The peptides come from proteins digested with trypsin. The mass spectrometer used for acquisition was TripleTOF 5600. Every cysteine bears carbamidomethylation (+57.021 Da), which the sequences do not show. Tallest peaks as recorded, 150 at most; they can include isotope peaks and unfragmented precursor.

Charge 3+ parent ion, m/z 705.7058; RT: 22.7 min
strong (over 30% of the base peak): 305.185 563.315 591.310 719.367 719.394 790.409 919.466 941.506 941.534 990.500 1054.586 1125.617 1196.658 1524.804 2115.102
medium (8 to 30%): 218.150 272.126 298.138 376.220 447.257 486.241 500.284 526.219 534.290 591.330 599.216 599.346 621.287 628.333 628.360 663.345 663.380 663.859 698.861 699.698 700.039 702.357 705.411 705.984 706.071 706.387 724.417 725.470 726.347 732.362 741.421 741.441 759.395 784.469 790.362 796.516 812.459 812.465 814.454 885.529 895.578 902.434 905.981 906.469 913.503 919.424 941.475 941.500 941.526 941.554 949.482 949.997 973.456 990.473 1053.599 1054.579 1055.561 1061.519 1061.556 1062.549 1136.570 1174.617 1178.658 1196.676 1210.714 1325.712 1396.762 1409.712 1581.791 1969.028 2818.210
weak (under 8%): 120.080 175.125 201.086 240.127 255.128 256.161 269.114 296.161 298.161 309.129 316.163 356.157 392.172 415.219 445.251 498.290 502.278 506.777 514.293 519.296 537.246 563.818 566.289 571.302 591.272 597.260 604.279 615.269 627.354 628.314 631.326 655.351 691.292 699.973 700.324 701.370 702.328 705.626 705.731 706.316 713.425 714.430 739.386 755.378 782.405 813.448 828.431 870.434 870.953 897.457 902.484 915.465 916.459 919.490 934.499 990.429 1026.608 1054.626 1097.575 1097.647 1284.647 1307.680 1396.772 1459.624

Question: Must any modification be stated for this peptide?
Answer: No reportable modification.

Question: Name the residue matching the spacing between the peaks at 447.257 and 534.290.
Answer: The distance between the peaks is 87.033, which fits the residue mass of serine (S), 87.032.

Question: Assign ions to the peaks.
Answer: 941.506 b8, 591.310 y7, 2115.102 p, 790.409 y9, 719.367 y8, 1196.658 b11, 1054.586 b9, 563.315 b10++, 919.466 y10, 1125.617 b10, 305.185 y3, 1524.804 b14, 1396.762 b13, 376.220 y4, 741.421 b6, 534.290 y6, 812.465 b7, 500.284 b4, 447.257 y5, 1061.519 y12, 628.333 b5, 990.473 y11, 905.981 b18++, 902.434 y10-NH3, 1325.712 b12, 973.456 y11-NH3, 1174.617 y13, 784.469 a7, 1178.658 b11-H2O, 949.482 b19++, 218.150 y2, 663.345 b12++, 1969.028 b20, 699.698 p-H2O+++, 272.126 int AAE, 700.039 p-H2O+++ isotope, 563.818 b10++ isotope, 870.434 b17++, 702.328 y8-NH3, 701.370 y8-H2O, 201.086 int AE, 1307.680 b12-H2O, 782.405 b15-H2O++, 897.457 b18-NH3++, 296.161 y7++

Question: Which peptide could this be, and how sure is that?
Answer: TRLEQLAELAAEAQGSAASAK
P(correct): 0.99

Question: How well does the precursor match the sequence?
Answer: Error in ppm: -0.6 (calculated m/z 705.7062).

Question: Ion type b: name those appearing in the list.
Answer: b4, b5, b6, b7, b8, b9, b10, b11, b12, b13, b14, b17, b18, b19 and b20.

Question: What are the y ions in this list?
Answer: y2, y3, y4, y5, y6, y7, y8, y9, y10, y11, y12 and y13.